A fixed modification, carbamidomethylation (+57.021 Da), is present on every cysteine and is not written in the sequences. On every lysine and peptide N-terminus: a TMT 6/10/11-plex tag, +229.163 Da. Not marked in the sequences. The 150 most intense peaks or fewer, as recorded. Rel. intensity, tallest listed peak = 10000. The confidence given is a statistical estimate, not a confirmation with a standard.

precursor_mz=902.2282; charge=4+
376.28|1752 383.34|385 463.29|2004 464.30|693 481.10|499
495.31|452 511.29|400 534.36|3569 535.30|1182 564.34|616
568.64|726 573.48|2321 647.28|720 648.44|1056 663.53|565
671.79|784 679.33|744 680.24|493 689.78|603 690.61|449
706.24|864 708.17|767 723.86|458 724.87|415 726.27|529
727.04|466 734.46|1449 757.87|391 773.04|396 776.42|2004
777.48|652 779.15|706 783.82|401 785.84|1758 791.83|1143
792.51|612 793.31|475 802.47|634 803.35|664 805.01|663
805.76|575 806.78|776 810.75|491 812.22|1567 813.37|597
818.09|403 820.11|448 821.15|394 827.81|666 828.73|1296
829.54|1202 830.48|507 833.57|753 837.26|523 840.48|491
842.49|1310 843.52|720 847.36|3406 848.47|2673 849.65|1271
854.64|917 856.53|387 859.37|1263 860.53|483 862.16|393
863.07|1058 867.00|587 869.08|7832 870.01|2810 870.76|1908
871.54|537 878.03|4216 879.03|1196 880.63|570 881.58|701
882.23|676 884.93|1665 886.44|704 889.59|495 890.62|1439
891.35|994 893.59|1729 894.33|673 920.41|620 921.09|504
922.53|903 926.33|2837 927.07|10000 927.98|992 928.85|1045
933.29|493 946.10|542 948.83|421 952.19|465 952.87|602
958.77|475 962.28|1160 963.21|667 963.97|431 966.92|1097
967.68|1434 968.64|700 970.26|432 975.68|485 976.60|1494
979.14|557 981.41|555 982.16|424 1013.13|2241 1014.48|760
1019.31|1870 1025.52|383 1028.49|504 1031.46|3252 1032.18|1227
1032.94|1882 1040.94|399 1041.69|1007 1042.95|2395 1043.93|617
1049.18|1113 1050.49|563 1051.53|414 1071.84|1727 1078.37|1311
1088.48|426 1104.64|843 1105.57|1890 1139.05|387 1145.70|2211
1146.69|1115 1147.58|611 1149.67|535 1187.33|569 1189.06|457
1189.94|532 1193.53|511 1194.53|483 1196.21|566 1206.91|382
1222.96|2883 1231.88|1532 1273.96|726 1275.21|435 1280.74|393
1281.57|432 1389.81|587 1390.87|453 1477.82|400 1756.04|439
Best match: SCLGEAPSPPTAQGTAPVPALTGAPQDASLASK
Assignment confidence: firm
Mods: only the fixed ones
Molecular formula: C150[13C]8H259N39[15N]2O52S
Theoretical neutral mass: 3604.8813 Da
Species: Paratrimastix pyriformis
Neutral mass: 3604.884 Da
Order taken from the database: S1-G4, P7-S8, P9-A12, Q13-T15, A16-V18, P19-A24, P25-A28, S29-L30
Matched peaks: 376.28 (y1), 463.29 (y2), 464.30 (y2 M+1), 534.36 (y3), 535.30 (y3 M+1), 573.48 (y9²⁺), 647.28 (b4), 734.46 (y5), 776.42 (b5), 777.48 (b5 M+1), 828.73 (y15²⁺), 847.36 (b6), 869.08 (b16-H2O²⁺ or y16-H2O²⁺), 878.03 (y16²⁺ or b16²⁺), 962.28 (y18²⁺), 1031.46 (b8), 1032.18 (y20-H2O²⁺), 1105.57 (y21²⁺), 1145.70 (y9), 1146.69 (y9 M+1)

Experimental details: The sample analysed here came from Paratrimastix pyriformis. Recorded for this sample: material: cells; tmt channels: differential centrifugation subcellular fractions (LOPIT). Proteolytic enzyme: trypsin. Instrument: Orbitrap Fusion (fragmentation by CID). Fragments were measured at unit resolution, so match them within 0.5 m/z.